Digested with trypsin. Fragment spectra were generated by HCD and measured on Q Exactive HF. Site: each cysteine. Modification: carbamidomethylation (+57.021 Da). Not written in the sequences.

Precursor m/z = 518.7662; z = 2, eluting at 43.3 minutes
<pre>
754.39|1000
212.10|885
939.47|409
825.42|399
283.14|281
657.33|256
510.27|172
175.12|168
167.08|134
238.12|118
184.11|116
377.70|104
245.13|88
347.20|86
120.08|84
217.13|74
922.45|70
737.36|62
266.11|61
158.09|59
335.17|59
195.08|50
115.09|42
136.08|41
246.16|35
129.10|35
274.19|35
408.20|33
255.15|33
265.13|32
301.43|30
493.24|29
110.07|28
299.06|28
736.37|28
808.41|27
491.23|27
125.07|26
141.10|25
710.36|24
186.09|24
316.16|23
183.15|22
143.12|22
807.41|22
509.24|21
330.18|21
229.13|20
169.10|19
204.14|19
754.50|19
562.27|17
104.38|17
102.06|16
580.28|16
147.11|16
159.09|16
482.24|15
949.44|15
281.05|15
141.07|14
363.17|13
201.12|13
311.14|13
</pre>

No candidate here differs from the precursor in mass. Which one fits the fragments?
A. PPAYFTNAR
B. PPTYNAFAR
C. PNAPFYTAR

C, which is PNAPFYTAR. Match counts for b and y ions: 3 for A, 3 for B and 11 for C.

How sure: high
Peak annotations: F immonium (120.08); Y immonium (136.08); int AP-CO (141.10); y1-NH3 (158.09); int AP (169.10); y1 (175.12); a2 (184.11); int NA (186.09); b2-NH3 (195.08); b2 (212.10); int PF-CO (217.13); y2-NH3 (229.13); int PF (245.13); y2 (246.16); a3 (255.15); b3-H2O (265.13); b3-NH3 (266.11); b3 (283.14); int FY (311.14); int APF (316.16); y3-NH3 (330.18); y3 (347.20); b4-NH3 (363.17); y6^2+ (377.70); y4-NH3 (493.24); int PFYT (509.24); y4 (510.27); int PFYTA (580.28); y5 (657.33); y6-H2O (736.37); y6-NH3 (737.36); y6 (754.39); y7-H2O (807.41); y7 (825.42); y8-NH3 (922.45); y8 (939.47)